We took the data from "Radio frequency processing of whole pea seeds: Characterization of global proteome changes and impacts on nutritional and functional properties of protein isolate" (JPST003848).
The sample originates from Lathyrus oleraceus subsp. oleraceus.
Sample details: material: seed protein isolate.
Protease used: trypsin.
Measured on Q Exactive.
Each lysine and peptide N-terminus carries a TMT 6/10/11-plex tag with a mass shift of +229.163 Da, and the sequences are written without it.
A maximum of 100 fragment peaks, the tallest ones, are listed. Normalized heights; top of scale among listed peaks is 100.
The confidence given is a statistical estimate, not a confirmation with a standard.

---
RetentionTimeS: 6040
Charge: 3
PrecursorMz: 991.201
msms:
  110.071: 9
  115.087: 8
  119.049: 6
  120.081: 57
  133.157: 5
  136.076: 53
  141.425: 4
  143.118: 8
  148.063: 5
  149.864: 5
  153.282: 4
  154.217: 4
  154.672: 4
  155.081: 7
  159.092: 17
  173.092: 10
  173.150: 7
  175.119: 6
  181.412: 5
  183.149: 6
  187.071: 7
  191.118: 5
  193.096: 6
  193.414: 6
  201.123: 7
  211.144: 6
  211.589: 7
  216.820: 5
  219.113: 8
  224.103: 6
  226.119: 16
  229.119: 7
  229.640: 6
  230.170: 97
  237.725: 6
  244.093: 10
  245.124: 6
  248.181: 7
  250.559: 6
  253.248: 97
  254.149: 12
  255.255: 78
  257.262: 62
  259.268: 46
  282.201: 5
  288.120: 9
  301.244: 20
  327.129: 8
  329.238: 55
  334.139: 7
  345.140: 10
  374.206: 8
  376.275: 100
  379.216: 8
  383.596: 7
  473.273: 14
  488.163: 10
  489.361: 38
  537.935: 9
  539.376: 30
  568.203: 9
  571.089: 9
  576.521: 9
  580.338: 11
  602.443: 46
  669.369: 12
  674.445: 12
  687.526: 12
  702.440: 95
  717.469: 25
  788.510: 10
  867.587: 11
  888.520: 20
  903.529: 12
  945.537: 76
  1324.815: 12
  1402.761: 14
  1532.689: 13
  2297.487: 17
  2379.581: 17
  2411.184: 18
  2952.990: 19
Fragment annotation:
376.28	y1
489.36	y2
602.44	y3
717.47	y4
788.51	y5
903.53	y6
329.24	b1
539.38	b3
702.44	b4
888.52	b5
945.54	b6
1402.76	b11
301.24	a1
674.45	a4
155.08	int(TA-H2O)
173.09	int(TA)
183.15	int(PL-CO)
187.07	int(AD)
191.12	int(AF-CO)
201.12	int(DL-CO)
211.14	int(PL)
219.11	int(AF)
229.12	int(DL)
244.09	int(ADG)
288.12	int(TAD)
334.14	int(FAD)
345.14	int(TADG)
374.21	int(PLY)
120.08	F immonium
136.08	Y immonium
159.09	W immonium
230.17	tag ion
Likeliest peptide: VPLYWGITADGYVAFADDADLLK
ID confidence: confident
Not ruled out: n/a
Modified residues: only the fixed ones
Calculated mass: 2970.5785 Da
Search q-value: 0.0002
Taxon: Pisum sativum
Neutral mass: 2970.581 Da